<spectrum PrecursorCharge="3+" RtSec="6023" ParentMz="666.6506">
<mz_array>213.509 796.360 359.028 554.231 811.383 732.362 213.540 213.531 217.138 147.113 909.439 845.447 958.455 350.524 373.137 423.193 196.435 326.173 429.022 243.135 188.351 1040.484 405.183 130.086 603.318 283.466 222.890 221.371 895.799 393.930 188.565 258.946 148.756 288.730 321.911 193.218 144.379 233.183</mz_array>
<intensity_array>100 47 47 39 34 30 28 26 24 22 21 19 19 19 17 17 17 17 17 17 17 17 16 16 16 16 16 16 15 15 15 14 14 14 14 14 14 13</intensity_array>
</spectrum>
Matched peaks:
147.113 y1
423.193 y3
554.231 y4
796.360 y6
909.439 y7
1040.484 y8
373.137 b3
811.383 b7
958.455 b8
130.086 y1-NH3
405.183 y3-H2O
603.318 y5-CH4SO
732.362 y6-CH4SO
845.447 y7-CH4SO
326.173 int(PID)
Sequence: QDEPIDLFMIEIMEM[+15.9949]K, 95%
Molecular formula: C87H140N18O29S3 | Mass error: +5.2 ppm | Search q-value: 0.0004 | From protein: T-complex protein 1 subunit zeta (CCT6A, P40227) | Protein positions: 182-197 | Taxon: Homo sapiens | Neutral mass: 1996.930 Da | Order not shown by the fragments: Q1-E3, P4-L7, E11-I12, E14-M15

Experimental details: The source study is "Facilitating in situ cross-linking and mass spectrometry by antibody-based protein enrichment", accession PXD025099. Material from Homo sapiens was analysed. Experimental condition: treatment: no cross-linker; extract: anti-CCT antibody immunoprecipitation. Digestion of the proteins employed trypsin. Data were collected with HCD fragmentation on Q Exactive HF.